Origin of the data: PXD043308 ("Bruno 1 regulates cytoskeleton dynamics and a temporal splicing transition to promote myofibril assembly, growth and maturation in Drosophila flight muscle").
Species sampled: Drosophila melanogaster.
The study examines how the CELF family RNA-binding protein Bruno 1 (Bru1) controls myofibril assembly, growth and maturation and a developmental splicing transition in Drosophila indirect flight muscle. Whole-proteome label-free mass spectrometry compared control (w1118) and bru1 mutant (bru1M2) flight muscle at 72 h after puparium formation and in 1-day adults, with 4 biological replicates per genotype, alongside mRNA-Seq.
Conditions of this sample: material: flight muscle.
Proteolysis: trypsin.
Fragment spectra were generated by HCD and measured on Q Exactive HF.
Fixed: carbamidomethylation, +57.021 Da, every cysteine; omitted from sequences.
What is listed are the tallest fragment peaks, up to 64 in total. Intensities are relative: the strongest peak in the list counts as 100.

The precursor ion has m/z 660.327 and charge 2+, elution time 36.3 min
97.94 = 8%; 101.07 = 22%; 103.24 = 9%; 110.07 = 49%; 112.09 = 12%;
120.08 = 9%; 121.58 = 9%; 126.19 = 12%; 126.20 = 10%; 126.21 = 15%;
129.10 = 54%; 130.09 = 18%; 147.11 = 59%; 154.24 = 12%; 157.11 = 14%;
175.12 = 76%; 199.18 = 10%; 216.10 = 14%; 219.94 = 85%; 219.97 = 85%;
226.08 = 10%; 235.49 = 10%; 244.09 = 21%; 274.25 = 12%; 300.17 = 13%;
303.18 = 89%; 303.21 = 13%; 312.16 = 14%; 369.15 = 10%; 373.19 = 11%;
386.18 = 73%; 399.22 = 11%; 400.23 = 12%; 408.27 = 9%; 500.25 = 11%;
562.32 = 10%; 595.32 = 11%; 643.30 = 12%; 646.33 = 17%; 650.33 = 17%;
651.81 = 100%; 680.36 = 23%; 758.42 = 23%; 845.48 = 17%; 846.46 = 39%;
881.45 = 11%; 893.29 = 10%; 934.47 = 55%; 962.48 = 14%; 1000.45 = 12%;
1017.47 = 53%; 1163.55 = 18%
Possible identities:
1) RNDLFNQEQR, 0.99
Mods: none
Elemental formula: C54H86N20O19
Calculated mass: 1318.6378 Da
Backbone bonds with an ion: 5 of 9
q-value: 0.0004
From protein: Large ribosomal subunit protein mL39 (mRpL39, Q9VUJ0)
Residues: 37-46
Species: Drosophila melanogaster
Precursor neutral mass: 1318.639 Da
Order taken from the database: N2-D3, L4-F5, N6-E8
Ion assignments:
- 101.07: imm. Q
- 112.09: imm. R-NH3
- 120.08: imm. F
- 157.11: y1-H2O
- 175.12: y1
- 303.18: y2
- 369.15: b3-NH3
- 386.18: b3
- 646.33: b5
- 651.81: precursor-NH3++
- 934.47: y7
- 1000.45: b8-NH3
- 1017.47: b8
- 1163.55: y9